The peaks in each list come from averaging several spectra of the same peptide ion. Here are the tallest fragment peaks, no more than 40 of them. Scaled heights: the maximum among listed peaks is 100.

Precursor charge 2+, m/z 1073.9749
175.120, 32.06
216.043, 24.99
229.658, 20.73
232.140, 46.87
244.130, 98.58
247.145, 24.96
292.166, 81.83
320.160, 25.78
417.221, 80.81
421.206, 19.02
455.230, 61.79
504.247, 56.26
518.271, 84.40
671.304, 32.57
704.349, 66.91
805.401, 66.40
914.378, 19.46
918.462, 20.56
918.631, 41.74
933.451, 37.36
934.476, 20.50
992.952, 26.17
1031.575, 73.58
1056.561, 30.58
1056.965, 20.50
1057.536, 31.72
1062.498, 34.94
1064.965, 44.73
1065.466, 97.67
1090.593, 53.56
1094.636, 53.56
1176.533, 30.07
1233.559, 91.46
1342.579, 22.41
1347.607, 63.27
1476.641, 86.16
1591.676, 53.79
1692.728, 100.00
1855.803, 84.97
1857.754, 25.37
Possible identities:
- YKYTDENGNEQTWTGQGR, high
PTMs: none
Formula: C91H131N27O34
Calculated mass: 2145.9352 Da
Matched intensity: 66%
Cleavages seen: 15 of 17
Residues whose order the peaks leave open: Y1-K2, G15-Q16
Fragment ions:
y15 1692.728
p-NH3++ 1065.466
y11 1233.559
y13 1476.641
y16 1855.803
y5 518.271
b2 292.166
y4 417.221
y6 704.349
y7 805.401
y12 1347.607
b3 455.230
y14 1591.676
y2 232.140
p-H2O++ 1064.965
y8 933.451
y9 1062.498
b5 671.304
y1 175.120
y10 1176.533
b11 1342.579
b7 914.378

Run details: Taxonomy: Escherichia coli. Peptides were fragmented with HCD.